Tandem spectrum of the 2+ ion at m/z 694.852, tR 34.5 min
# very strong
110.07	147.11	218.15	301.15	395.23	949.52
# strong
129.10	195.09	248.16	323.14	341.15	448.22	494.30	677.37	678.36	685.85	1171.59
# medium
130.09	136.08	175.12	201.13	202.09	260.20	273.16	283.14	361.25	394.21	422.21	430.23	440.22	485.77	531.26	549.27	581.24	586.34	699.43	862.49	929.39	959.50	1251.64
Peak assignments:
110.07 Imm-H
129.10 y1-H2O
130.09 y1-NH3
136.08 Imm-Y
147.11 y1
195.09 b2
260.20 y2
361.25 y3
685.85 prec-H2O²⁺
929.39 b9
1251.64 y12
Candidates, best first:
1. HGGYAQEADVTIK [99%]
Modified residues: none
Share of listed intensity explained: 25%
Cleavages seen: 6 of 12
From protein: CTP synthase (pyrG, A0A9Q3SX49)
Residues: 319-331
Protein's organism: Leuconostoc gasicomitatum
Measured neutral mass: 1387.689 Da

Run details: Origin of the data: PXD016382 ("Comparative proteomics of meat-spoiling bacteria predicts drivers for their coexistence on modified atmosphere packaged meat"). Recorded for this sample: material: bacterial cells; medium: meat simulation medium; time: exponential growth phase. The digesting enzyme was trypsin. Recorded with HCD fragmentation (instrument: Q Exactive HF-X).